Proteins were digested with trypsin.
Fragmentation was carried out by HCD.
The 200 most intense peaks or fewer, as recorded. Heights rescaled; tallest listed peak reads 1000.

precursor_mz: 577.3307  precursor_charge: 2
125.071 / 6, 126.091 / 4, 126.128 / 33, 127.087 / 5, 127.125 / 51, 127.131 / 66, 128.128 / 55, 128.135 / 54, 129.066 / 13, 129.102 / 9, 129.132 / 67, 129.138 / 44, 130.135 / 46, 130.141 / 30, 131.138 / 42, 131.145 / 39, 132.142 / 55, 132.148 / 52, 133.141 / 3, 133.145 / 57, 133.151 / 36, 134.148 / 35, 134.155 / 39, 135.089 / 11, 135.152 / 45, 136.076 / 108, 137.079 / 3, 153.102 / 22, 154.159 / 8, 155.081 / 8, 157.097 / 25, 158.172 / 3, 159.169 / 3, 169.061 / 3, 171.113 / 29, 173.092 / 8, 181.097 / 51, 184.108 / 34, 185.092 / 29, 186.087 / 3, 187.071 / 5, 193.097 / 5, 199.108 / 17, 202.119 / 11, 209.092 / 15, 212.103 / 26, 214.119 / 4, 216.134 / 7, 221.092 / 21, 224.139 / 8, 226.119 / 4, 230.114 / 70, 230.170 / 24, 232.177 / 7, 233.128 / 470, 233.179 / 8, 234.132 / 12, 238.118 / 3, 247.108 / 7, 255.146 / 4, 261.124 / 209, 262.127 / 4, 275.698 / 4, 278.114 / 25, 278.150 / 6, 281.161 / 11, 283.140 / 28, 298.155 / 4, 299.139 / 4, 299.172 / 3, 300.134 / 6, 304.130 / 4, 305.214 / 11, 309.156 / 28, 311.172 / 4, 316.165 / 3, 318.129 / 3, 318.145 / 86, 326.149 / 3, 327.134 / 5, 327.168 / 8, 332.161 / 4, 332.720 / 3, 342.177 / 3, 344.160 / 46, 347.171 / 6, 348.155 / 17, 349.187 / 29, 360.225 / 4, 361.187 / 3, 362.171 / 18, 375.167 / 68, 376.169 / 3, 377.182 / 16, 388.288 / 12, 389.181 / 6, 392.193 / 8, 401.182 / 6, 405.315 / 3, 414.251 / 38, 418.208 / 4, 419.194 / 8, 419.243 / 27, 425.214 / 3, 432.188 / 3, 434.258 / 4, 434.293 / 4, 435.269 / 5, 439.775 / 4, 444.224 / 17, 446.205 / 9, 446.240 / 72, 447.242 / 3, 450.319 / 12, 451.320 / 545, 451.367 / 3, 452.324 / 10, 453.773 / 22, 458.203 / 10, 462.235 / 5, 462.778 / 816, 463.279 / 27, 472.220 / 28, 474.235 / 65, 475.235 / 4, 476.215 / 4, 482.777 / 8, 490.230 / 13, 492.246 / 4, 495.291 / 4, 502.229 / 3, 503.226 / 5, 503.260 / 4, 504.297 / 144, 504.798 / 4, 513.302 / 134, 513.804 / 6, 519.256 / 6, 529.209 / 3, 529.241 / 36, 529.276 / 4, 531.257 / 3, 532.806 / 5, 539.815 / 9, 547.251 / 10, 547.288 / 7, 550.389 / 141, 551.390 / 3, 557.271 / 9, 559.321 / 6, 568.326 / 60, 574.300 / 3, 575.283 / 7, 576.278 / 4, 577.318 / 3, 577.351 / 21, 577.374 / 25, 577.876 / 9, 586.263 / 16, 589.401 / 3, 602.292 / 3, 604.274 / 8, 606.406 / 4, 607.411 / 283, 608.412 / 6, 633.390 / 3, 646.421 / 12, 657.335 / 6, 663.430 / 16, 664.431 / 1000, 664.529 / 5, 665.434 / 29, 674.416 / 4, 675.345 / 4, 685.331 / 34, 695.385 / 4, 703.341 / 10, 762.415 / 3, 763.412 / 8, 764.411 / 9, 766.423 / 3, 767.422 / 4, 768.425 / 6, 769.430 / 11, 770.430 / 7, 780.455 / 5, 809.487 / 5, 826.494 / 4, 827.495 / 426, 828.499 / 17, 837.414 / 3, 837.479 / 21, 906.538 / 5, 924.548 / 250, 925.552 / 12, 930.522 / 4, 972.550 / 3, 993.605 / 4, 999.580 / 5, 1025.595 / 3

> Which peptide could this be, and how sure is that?
GATPYGGVK(+304.21)
Chance of being right: 99%

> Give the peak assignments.
* 126.128 = reporter ion
* 127.125 = reporter ion
* 127.131 = reporter ion
* 128.128 = reporter ion
* 128.135 = reporter ion
* 129.102 = int(GV-CO)
* 129.132 = reporter ion
* 129.138 = reporter ion
* 130.135 = reporter ion
* 130.141 = reporter ion
* 131.138 = reporter ion
* 131.145 = reporter ion
* 132.142 = reporter ion
* 132.148 = reporter ion
* 133.141 = reporter ion
* 133.145 = reporter ion
* 133.151 = reporter ion
* 134.148 = reporter ion
* 134.155 = reporter ion
* 135.152 = reporter ion
* 136.076 = Y immonium
* 137.079 = Y immonium+i
* 155.081 = int(AT-H2O)
* 157.097 = int(GV)
* 171.113 = int(TP-CO)
* 173.092 = int(AT)
* 181.097 = int(TP-H2O)
* 193.097 = int(YG-CO)
* 199.108 = int(TP)
* 202.119 = a(3)
* 212.103 = b(3)-H2O
* 214.119 = int(GGV)
* 221.092 = int(YG)
* 230.114 = b(3)
* 233.128 = int(PY-CO)
* 234.132 = int(PY-CO)+i
* 261.124 = int(PY)
* 262.127 = int(PY)+i
* 278.114 = int(YGG)
* 299.172 = a(4)
* 305.214 = cleaved tag
* 309.156 = b(4)-H2O
* 318.145 = int(PYG)
* 327.168 = b(4)
* 332.720 = y(4)(2+)
* 344.160 = int(TPY-H2O)
* 362.171 = int(TPY)
* 375.167 = int(PYGG)
* 376.169 = int(PYGG)+i
* 377.182 = int(YGGV)
* 414.251 = y(5)(2+)
* 419.194 = int(TPYG)
* 434.293 = y(1)-NH3
* 451.320 = y(1)
* 452.324 = y(1)+i
* 462.235 = a(5)
* 462.778 = y(6)(2+)
* 463.279 = y(6)(2+)+i
* 472.220 = b(5)-H2O
* 474.235 = int(PYGGV)
* 475.235 = int(PYGGV)+i
* 490.230 = b(5)
* 504.297 = y(7)-H2O(2+)
* 504.798 = y(7)-H2O(2+)+i
* 513.302 = y(7)(2+)
* 513.804 = y(7)(2+)+i
* 519.256 = a(6)
* 529.241 = b(6)-H2O
* 539.815 = y(8)-H2O(2+)
* 547.251 = b(6)
* 550.389 = y(2)
* 551.390 = y(2)+i
* 568.326 = precursor-H2O(2+)
* 576.278 = a(7)
* 586.263 = b(7)-H2O
* 589.401 = y(3)-H2O
* 604.274 = b(7)
* 607.411 = y(3)
* 608.412 = y(3)+i
* 646.421 = y(4)-H2O
* 664.431 = y(4)
* 665.434 = y(4)+i
* 675.345 = a(8)
* 685.331 = b(8)-H2O
* 703.341 = b(8)
* 827.495 = y(5)
* 828.499 = y(5)+i
* 924.548 = y(6)
* 925.552 = y(6)+i
* 1025.595 = y(7)

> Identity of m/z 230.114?
m/z 230.114: b(3), the first 3 residues (GAT), charge 1+.

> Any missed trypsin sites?
Count: 0.